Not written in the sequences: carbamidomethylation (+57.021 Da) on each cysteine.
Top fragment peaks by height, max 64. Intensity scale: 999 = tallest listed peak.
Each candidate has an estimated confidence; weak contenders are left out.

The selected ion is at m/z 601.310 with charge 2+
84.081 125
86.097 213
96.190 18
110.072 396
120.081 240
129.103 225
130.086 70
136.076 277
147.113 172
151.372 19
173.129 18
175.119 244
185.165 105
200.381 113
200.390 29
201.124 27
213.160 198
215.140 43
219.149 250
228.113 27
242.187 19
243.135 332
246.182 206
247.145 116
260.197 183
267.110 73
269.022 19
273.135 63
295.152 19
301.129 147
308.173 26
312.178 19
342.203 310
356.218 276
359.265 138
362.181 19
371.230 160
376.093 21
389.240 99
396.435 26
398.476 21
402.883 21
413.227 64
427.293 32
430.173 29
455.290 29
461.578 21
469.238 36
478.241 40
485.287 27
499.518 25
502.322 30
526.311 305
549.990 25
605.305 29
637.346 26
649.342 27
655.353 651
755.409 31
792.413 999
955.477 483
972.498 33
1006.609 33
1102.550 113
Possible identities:
* VFYHELTHR (99%)
PTMs: none; Elemental formula: C56H80N16O14; Monoisotopic mass: 1200.6040 Da; Share of listed intensity explained: 63%; Backbone bonds with an ion: 8 of 8; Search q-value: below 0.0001; Measured neutral mass: 1200.605 Da; Stretches of unproven order: none
Ions assigned:
86.10,Imm-L/I
110.07,Imm-H
120.08,Imm-F
136.08,Imm-Y
175.12,y1
215.14,int(LT)
219.15,a2
243.14,int(EL)
247.15,b2
267.11,int(HE)
273.14,int(YH-CO)
295.15,y2-NH3
301.13,int(YH)
312.18,y2
413.23,y3
430.17,int(YHE)
469.24,y7-H2O++
478.24,y7++
526.31,y4
637.35,y5-H2O
655.35,y5
792.41,y6
955.48,y7
1102.55,y8

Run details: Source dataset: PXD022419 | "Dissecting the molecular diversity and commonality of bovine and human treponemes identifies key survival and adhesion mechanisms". Protein cleavage by trypsin. Measured on Q Exactive.